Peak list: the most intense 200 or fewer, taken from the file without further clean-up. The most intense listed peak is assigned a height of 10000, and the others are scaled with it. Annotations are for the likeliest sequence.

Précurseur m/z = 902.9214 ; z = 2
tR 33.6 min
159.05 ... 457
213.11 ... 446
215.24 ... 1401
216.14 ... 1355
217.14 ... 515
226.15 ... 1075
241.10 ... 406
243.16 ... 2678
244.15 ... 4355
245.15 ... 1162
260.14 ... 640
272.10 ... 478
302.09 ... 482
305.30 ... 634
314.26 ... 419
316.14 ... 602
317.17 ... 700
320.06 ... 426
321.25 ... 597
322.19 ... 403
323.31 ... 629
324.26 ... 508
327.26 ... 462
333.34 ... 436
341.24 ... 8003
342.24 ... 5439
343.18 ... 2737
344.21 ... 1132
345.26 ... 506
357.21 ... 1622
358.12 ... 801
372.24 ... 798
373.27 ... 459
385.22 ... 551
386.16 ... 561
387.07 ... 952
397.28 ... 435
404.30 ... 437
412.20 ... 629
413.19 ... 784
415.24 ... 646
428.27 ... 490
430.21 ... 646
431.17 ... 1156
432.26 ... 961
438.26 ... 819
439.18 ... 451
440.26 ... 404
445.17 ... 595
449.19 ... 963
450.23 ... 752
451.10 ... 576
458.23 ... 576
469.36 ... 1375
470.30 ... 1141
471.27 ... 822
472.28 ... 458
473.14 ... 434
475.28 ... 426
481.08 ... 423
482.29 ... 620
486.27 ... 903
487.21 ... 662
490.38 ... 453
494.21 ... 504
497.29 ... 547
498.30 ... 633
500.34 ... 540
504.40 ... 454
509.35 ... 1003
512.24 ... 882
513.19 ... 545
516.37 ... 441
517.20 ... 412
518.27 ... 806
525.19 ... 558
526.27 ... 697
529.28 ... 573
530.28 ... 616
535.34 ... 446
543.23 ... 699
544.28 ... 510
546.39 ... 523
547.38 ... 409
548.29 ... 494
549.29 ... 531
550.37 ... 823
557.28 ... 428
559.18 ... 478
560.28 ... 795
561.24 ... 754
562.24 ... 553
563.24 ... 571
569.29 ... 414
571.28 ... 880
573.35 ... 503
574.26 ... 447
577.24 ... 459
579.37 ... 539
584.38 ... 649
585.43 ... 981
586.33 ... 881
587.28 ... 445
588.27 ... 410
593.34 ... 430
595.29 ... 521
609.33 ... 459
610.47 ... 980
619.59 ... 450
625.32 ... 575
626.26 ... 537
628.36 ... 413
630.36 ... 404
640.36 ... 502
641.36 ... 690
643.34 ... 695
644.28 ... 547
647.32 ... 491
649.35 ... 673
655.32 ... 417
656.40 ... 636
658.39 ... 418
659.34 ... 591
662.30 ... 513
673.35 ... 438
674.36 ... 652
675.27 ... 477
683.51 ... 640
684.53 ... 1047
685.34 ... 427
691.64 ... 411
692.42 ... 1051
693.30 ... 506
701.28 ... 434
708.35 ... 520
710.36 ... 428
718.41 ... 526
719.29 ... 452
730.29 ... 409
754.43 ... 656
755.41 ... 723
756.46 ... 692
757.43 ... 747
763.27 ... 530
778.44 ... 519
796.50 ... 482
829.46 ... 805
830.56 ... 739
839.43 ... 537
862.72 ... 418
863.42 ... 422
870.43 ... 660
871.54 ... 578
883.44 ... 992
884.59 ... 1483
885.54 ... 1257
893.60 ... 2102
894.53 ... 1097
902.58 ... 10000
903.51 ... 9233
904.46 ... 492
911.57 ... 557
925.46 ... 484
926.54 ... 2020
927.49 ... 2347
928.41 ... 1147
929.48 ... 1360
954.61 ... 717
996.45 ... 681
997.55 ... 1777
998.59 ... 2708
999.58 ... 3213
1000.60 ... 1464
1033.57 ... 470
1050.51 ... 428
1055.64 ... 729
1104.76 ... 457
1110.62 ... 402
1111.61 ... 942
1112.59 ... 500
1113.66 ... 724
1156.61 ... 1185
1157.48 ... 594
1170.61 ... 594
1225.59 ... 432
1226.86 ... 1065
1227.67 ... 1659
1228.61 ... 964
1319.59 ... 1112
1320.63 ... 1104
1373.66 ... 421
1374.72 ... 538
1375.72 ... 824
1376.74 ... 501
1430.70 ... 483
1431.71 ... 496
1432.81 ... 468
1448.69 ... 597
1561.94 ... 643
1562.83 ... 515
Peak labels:
| m/z | ion |
|---|---|
| 438.26 | y3 |
| 509.35 | y4 |
| 610.47 | y5 |
| 796.50 | y6 |
| 883.44 | y7 |
| 954.61 | y8 |
| 1055.64 | y9 |
| 1156.61 | y10 |
| 1319.59 | y11 |
| 1448.69 | y12 |
| 1561.94 | y13 |
| 244.15 | b2 |
| 357.21 | b3 |
| 486.27 | b4 |
| 649.35 | b5 |
| 593.34 | y5-NH3 |
| 778.44 | y6-H2O |
| 1430.70 | y12-H2O |
| 1431.71 | y12-NH3 |
| 226.15 | b2-H2O |
| 458.23 | a4 |
| 159.05 | immonium W |
| 1157.48 | y10 isotope |
| 1320.63 | y11 isotope |
| 1432.81 | y12-NH3 isotope |
| 1562.83 | y13 isotope |
What it could be:
* NELEYTTASWTAYQK (99%)
PTMs: none
Molecular formula: C81H117N19O28
Error: -1.8 ppm
Cleavages seen: 11 of 14
Observed mass: 1803.828 Da
Stretches of unproven order: N1-E2, Y13-K15

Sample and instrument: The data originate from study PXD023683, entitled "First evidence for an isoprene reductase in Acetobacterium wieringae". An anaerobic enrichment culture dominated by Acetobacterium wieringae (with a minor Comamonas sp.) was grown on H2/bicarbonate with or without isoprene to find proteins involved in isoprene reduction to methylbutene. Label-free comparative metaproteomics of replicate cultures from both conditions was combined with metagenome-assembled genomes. The sample: organism: enrichment culture (Acetobacterium wieringae and Comamonas sp.); material: cells; medium: H2/bicarbonate minimal medium; treatment: isoprene; time: 10 days. Protease for the digest: trypsin. The measurements used Orbitrap Fusion Lumos as the mass spectrometer and HCD for fragmentation. The fragment scans are low resolution (about ±0.5 m/z).